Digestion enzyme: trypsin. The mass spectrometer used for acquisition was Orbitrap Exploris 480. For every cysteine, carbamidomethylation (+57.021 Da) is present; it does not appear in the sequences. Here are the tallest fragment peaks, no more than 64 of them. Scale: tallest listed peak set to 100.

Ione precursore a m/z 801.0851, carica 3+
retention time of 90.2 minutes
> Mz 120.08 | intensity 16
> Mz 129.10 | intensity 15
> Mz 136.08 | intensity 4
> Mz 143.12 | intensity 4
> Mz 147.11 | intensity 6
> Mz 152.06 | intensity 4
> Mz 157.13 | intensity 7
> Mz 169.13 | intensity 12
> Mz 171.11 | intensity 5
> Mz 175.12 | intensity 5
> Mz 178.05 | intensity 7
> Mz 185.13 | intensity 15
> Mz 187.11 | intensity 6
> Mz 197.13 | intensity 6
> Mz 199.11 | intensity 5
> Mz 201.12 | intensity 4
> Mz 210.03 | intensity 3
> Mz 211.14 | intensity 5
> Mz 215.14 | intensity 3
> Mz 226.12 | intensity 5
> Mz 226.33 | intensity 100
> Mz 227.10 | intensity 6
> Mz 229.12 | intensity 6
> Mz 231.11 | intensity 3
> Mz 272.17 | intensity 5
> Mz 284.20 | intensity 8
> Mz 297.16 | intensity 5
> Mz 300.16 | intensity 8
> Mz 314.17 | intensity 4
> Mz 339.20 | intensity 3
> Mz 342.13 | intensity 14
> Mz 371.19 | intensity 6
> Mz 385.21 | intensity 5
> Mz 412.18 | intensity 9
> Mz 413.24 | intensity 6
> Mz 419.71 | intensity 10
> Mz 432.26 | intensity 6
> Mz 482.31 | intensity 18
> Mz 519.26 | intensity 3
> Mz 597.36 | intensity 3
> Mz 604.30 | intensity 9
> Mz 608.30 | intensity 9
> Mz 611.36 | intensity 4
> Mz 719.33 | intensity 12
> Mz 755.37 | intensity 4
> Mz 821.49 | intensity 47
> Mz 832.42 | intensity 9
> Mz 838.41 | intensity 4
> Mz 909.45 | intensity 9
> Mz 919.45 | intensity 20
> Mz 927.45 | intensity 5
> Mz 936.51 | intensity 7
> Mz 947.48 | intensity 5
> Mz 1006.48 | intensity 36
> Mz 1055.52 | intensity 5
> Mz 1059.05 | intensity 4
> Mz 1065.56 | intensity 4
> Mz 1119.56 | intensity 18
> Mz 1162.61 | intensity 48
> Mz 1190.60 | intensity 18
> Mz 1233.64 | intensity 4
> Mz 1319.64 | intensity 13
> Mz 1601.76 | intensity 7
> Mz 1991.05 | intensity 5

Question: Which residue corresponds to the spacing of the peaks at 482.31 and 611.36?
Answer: Delta = 129.05; match: glutamate (E) (residue mass 129.04).

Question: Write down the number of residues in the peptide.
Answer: Residue count: 23.

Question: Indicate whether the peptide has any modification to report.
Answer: None.

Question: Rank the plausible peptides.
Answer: GAPAQDPVFTALAPEDPLEPLPR
Match confidence: almost certain
Alternatives: none found

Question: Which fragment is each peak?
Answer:
* 1162.61 = y10
* 821.49 = y7
* 482.31 = y4
* 120.08 = immonium F
* 342.13 = internal-PED
* 719.33 = b8-NH3
* 412.18 = internal-PAQD
* 608.30 = internal-PAQDPV
* 936.51 = y8
* 175.12 = y1
* 226.12 = b3
* 272.17 = y2
* 1055.52 = b11
* 297.16 = b4
* 1233.64 = y11
* 1065.56 = y9
* 611.36 = y5
Looks chimeric with: LAVEALSSLDGDLSGR [z=2] - b2 185.13, b3 284.20, b4 413.24, y4 432.26, b6 597.36, y6 604.30, y8 832.42, y9 919.45, y10 1006.48, y11 1119.56, y12 1190.60, y13 1319.64